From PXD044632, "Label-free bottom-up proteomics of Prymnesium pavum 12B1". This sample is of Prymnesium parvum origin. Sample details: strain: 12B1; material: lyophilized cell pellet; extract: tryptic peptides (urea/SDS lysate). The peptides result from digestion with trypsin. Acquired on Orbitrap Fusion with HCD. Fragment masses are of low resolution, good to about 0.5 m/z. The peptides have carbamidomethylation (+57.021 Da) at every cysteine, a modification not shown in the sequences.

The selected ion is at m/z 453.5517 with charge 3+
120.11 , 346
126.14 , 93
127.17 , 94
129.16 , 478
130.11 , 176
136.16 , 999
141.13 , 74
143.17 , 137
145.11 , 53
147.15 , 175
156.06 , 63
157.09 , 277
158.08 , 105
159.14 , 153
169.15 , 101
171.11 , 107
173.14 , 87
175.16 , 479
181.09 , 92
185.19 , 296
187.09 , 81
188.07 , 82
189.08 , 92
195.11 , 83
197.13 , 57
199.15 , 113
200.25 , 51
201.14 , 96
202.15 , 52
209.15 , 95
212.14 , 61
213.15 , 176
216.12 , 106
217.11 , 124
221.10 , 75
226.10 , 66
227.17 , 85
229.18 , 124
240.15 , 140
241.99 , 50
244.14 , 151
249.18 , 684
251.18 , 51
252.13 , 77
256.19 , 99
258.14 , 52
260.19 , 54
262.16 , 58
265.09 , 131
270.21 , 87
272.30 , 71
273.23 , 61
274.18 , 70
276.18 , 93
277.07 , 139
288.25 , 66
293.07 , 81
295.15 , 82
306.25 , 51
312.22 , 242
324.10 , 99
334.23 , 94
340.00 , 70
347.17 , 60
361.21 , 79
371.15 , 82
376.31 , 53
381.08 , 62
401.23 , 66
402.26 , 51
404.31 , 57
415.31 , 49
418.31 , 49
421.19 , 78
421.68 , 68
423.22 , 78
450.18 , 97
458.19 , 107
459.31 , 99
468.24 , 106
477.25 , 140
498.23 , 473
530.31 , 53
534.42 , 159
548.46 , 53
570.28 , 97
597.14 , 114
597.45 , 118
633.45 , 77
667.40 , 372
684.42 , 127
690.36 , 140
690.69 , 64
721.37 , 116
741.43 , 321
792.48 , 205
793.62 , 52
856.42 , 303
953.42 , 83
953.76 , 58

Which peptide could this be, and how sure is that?
LYEPDGSVWHR
Chance of being right: 0.99

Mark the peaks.
y1: 175.16
y2: 312.22
y3: 498.23
y4: 597.45
y5: 684.42
y6: 741.43
y6++: 371.15
y7: 856.42
y8: 953.42
y8++: 477.25
y2-NH3: 295.15
y5-NH3: 667.40
a2: 249.18
imm(Y): 136.16
imm(W): 159.14

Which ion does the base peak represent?
You are looking at imm(Y) at m/z 136.16, which corresponds to the immonium ion of tyrosine.

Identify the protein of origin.
AMP-dependent synthetase/ligase domain-containing protein (AB1Y20_014023, A0AB34IH04), residues 431 to 441.